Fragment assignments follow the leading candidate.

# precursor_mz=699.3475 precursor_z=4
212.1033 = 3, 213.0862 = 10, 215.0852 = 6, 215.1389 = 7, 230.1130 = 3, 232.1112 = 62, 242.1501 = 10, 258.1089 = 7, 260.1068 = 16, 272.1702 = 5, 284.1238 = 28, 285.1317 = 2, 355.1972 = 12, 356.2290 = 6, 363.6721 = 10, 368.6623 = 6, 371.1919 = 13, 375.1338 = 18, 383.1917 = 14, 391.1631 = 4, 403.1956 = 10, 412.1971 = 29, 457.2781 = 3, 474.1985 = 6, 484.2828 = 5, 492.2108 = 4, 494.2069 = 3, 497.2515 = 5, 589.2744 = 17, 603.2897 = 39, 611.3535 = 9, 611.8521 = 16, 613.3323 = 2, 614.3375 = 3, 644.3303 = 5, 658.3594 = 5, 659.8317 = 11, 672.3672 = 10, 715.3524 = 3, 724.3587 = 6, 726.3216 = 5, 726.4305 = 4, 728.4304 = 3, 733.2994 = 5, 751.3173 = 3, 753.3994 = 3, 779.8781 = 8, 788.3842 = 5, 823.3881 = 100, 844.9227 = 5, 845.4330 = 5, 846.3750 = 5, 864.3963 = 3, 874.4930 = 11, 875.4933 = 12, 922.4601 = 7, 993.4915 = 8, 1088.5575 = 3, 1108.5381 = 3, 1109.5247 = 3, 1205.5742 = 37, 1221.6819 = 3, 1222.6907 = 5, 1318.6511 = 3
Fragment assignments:
| m/z | ion |
|---|---|
| 272.1702 | y_2 |
| 589.2744 | y_5 |
| 363.6721 | y_6++ |
| 823.3881 | y_7 |
| 412.1971 | y_7++ |
| 922.4601 | y_8 |
| 993.4915 | y_9 |
| 497.2515 | y_9++ |
| 1108.5381 | y_10 |
| 1205.5742 | y_11 |
| 603.2897 | y_11++ |
| 1318.6511 | y_12 |
| 659.8317 | y_12++ |
| 724.3587 | y_13++ |
| 788.3842 | y_14++ |
| 844.9227 | y_15++ |
| 644.3303 | y_16+++ |
| 260.1068 | b_2 |
| 375.1338 | b_3 |
| 751.3173 | b_6 |
| 864.3963 | b_7 |
| 403.1956 | y_7-H2O++ |
| 715.3524 | y_13-H2O++ |
| 779.8781 | y_14-NH3++ |
| 733.2994 | b_6-H2O |
| 846.3750 | b_7-H2O |
| 232.1112 | a_2 |
| 212.1033 | int(QT-H2O) |
| 213.0862 | int(PD) |
| 215.1389 | int(TL) |
| 230.1130 | int(QT) |
| 242.1501 | int(LQ) |
| 258.1089 | int(QE) |
| 284.1238 | int(PDA) |
| 356.2290 | int(LK[GG]) |
| 371.1919 | int(LQE) |
| 383.1917 | int(PDAV) |
| 391.1631 | int(DFQ) |
| 457.2781 | int(TLK[GG]) |
| 492.2108 | int(DFQT) |
| 613.3323 | int(K[GG]LQE) |
ID: C[Carbamidomethyl]VDFQTLK[GG]LQELPDAVPHGEMPR
How sure: very high
Not ruled out: none close
PTMs: carbamidomethylation on C1 and a diglycine remnant of ubiquitin on K8
Theoretical neutral mass: 2793.3578 Da
Backbone bonds with an ion: 16 of 22
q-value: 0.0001
Protein: DNA replication licensing factor MCM5 (Mcm5, P49718)
Order not shown by the fragments: C1-V2, F4-T6, G19-M21, P22-R23

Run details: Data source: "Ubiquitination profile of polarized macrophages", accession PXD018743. organism=Mus musculus. Urea lysis, DTT reduction, iodoacetamide alkylation, trypsin digestion, C18 desalting, K-ε-GG antibody enrichment (PTMScan); nanoLC on 30 cm C18 column, Q Exactive Plus data-dependent top 10, positive mode. The digesting enzyme was trypsin. Note that fragmentation was by HCD.